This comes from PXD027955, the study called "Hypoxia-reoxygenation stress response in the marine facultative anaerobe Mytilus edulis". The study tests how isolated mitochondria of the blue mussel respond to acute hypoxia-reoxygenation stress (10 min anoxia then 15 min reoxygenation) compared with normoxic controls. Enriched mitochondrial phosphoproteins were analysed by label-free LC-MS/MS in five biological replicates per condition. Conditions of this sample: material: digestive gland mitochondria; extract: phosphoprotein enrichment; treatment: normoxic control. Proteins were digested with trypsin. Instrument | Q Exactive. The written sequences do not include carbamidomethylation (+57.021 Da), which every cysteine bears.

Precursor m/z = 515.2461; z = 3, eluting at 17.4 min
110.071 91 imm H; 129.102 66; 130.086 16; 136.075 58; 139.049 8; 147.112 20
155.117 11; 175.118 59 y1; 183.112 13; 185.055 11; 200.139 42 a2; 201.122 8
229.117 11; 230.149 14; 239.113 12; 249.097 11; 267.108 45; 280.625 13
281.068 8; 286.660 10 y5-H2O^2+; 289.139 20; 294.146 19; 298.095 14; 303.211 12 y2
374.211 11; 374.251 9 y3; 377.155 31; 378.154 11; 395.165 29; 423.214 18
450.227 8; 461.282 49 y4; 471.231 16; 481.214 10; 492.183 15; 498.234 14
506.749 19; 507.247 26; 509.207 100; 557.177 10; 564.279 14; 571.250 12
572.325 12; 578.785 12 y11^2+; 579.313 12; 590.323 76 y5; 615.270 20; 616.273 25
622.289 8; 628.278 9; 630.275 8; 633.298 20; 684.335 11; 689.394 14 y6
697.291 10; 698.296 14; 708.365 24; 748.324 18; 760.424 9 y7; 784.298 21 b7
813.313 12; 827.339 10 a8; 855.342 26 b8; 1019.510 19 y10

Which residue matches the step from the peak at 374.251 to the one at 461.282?
Subtraction gives 87.031, which matches the residue mass of serine (S) (87.032).

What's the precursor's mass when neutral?
The neutral mass is 1542.716 Da, from (m/z − 1.00728) × 3.

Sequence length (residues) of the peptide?
It has 14 residues.

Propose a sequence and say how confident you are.
NICHGSDAVESAKR (prob. 99%)

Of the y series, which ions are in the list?
y1, y2, y3, y4, y5, y6, y7, y10 and y11.

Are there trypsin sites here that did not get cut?
1; cleavage was missed after K13.

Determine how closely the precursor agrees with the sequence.
The calculated value is m/z 515.2476, and the resulting error is -2.9 ppm.